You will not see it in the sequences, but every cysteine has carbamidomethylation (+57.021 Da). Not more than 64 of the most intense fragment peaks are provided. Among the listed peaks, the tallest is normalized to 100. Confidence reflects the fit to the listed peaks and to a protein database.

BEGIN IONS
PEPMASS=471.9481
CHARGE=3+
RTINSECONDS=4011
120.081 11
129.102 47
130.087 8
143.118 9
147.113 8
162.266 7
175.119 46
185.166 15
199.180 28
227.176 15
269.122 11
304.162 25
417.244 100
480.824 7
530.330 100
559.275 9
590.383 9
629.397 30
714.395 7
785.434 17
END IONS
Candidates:
- LLKETEAVILER - very high
Monoisotopic mass: 1412.8239 Da
Precursor error: -1.0 ppm
Intensity explained: 72%
Bond coverage: 7 of 11
Observed mass: 1412.822 Da
Stretches of unproven order: K3-E6
Ions assigned:
- 530.330: y4
- 417.244: y3
- 175.119: y1
- 629.397: y5
- 199.180: a2
- 304.162: y2
- 785.434: b7
- 227.176: b2
- 714.395: b6

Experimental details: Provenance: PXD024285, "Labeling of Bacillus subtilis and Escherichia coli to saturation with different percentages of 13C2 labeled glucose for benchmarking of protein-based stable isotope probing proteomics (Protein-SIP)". The study's record names Escherichia coli and Bacillus subtilis subsp. subtilis 6051-HGW. Sample conditions: strain: ATCC 6051; material: cells; medium: Bacillus minimal medium with glucose; treatment: glucose-2-13C labeling; dose: 0% 13C2 glucose (natural abundance). Digestion enzyme: trypsin. Recorded with HCD fragmentation (instrument: Q Exactive Plus).